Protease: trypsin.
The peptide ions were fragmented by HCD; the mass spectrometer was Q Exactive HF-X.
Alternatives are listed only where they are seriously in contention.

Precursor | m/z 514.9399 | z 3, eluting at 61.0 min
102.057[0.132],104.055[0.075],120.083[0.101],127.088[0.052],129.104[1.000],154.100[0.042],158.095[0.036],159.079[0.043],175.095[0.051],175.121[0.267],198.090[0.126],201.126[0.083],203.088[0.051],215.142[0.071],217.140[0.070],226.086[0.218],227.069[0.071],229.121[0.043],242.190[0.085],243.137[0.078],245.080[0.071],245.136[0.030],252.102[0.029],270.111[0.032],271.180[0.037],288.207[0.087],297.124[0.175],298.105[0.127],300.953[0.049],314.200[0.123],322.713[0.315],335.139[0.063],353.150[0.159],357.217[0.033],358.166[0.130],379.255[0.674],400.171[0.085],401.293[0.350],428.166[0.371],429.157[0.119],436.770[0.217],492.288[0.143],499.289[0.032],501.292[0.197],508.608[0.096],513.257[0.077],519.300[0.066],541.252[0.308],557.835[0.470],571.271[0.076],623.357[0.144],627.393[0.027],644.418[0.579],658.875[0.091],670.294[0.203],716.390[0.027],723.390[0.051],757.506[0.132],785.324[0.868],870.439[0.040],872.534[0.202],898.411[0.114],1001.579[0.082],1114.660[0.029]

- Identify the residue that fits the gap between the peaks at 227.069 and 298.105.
  The separation is 71.036, consistent with alanine (A) at residue mass 71.037.

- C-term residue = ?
  Arginine, R.

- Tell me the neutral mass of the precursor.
  Neutral mass: 1541.798 Da; formula: (m/z − 1.00728) × 3.

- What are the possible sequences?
  1. [Gln->pyro-Glu]-QDAMLEDLKDLLR | 0.99

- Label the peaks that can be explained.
  * 175.12 = y1
* 288.21 = y2
* 401.29 = y3
* 644.42 = y5
* 322.71 = y5^2
* 757.51 = y6
* 379.26 = y6^2
* 872.53 = y7
* 436.77 = y7^2
* 1001.58 = y8
* 501.29 = y8^2
* 1114.66 = y9
* 557.84 = y9^2
* 623.36 = y10^2
* 658.88 = y11^2
* 716.39 = y12^2
* 227.07 = b2
* 298.11 = b3
* 158.10 = y1-17
* 271.18 = y2-17
* 627.39 = y5-17
* 314.20 = y5-17^2
* 492.29 = y8-18^2
* 270.11 = a3
* 201.13 = int. DL-28
* 203.09 = int. AM
* 215.14 = int. LE-28
* 217.14 = int. ML-28
* 229.12 = int. DL
* 242.19 = int. LK
* 243.14 = int. LE
* 245.08 = int. ED
* 245.14 = int. ML
* 357.22 = int. DLK
* 358.17 = int. LED
* 102.06 = immonium E
* 104.06 = immonium M

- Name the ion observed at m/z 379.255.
  Peak at m/z 379.255, assigned y6^2: the last 6 residues (LKDLLR), charge 2+.

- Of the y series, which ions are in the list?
  y1, y2, y3, y5, y6, y7, y8, y9, y10, y11 and y12.

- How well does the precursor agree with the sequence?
  Referenced to the computed m/z of 514.9326, the error is +14.2 ppm.